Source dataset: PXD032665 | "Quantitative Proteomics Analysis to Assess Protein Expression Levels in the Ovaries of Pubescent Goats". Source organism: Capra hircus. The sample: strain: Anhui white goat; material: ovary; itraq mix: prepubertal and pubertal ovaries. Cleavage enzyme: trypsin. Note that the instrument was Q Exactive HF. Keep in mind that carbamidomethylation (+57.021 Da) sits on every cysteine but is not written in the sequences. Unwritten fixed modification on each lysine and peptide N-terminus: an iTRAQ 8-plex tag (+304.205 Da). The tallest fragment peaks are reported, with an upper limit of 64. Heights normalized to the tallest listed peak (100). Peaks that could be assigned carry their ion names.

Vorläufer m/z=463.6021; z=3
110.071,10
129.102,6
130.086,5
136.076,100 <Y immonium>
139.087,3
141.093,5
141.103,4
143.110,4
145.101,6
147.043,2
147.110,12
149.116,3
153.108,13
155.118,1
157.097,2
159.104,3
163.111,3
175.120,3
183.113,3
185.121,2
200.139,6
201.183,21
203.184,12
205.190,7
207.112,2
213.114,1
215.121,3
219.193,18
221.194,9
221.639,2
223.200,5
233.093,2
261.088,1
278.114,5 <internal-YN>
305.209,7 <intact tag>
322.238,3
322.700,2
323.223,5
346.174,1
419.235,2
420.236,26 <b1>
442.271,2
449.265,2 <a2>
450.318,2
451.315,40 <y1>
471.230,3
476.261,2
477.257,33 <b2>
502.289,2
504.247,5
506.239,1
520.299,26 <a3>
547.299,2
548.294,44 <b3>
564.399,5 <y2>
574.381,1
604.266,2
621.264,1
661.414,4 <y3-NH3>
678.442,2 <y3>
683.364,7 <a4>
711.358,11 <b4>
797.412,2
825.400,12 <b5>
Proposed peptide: DGAYNIK
Reliability: high, 99%
Modifications: only the fixed ones; Calculated mass: 1387.7921 Da; Precursor mass error: -5.5 ppm; Bonds covered: 6 of 6; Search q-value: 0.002; Residues whose order the peaks leave open: none